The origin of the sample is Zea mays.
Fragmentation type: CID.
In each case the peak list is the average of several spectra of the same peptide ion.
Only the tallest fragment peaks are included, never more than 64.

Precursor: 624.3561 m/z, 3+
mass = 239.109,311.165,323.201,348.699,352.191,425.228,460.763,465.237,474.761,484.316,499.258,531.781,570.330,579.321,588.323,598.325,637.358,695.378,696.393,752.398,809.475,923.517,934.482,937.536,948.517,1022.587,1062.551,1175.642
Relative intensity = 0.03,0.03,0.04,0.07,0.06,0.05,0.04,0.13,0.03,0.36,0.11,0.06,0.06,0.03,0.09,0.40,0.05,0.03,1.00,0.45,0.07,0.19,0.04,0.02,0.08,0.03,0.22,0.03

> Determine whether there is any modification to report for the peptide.
No modifications to list.

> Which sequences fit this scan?
THLFVPGPVNIPDPVIR 99%

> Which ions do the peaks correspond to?
y4 = 484.316, y6 = 696.393, y6++ = 348.699, y7 = 809.475, y8 = 923.517, y9 = 1022.587, y12++ = 637.358, b2 = 239.109, b3 = 352.191, b4 = 499.258, b5 = 598.325, b6 = 695.378, b7 = 752.398, b8++ = 425.228, b9 = 948.517, b9++ = 474.761, b10 = 1062.551, b10++ = 531.781, b11 = 1175.642, b11++ = 588.323, b11-H2O++ = 579.321, a5 = 570.330, internal PVN = 311.165, internal PGPVN = 465.237

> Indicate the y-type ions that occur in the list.
y4, y6, y7, y8, y9 and y12.

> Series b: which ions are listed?
b2, b3, b4, b5, b6, b7, b8, b9, b10 and b11.

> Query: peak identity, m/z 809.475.
m/z 809.475 corresponds to y7, i.e. the last 7 residues (IPDPVIR), charge 1+.